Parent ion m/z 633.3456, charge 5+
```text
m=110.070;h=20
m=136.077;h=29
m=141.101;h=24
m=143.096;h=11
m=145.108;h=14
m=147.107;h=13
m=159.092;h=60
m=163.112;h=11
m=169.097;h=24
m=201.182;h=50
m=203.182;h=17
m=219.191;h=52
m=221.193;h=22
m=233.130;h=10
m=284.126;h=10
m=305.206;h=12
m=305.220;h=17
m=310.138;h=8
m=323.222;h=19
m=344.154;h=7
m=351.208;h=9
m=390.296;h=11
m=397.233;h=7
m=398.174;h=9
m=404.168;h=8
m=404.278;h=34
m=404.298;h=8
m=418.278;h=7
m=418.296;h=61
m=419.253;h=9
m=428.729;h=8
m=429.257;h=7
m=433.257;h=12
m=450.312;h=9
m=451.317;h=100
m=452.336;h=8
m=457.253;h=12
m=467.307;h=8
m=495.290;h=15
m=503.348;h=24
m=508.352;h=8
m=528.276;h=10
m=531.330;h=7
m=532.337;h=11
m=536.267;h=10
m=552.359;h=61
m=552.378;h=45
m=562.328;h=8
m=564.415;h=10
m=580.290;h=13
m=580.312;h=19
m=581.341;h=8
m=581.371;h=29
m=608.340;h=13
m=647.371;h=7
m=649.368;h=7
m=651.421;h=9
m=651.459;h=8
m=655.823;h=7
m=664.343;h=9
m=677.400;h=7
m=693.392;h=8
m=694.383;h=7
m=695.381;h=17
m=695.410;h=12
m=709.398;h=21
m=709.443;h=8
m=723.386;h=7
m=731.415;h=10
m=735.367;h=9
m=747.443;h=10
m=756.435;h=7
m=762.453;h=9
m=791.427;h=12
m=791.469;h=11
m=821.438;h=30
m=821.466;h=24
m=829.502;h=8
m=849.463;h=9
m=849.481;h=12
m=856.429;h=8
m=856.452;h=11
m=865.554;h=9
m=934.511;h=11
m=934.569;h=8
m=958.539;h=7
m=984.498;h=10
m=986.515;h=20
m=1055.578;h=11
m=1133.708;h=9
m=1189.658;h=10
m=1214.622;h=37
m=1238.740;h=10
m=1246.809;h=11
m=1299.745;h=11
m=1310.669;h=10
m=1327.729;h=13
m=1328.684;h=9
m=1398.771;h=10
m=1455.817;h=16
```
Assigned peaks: 451.317 -> y1, 552.359 -> y2, 418.296 -> b1, 581.371 -> b2, 136.077 -> imm. Y, 495.290 -> int. PAINV, 791.427 -> prec^4, 390.296 -> a1, 856.452 -> b4, 984.498 -> b5, 731.415 -> y11^2, 647.371 -> y9^2
Suggested sequence: (+304.21)-LYQM(+15.99)QAN(+0.98)GTLLFPAINVNDSVTK(+304.21)
P(correct): 60%
Not ruled out: (+304.21)-LYQM(+15.99)QANGTLLFPAINVNDSVTK(+304.21) selected as M+1, 15%; something unlisted, 25%

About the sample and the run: Sample source (organism): Arachis hypogaea. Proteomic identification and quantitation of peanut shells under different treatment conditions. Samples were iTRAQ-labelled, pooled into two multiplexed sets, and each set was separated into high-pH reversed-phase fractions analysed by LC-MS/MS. Sample details: run type: fraction series; material: shell; extract: high-pH reversed-phase peptide fraction; itraq channels: mixed treatment conditions. Digestion enzyme: trypsin. The instrument was TripleTOF 5600.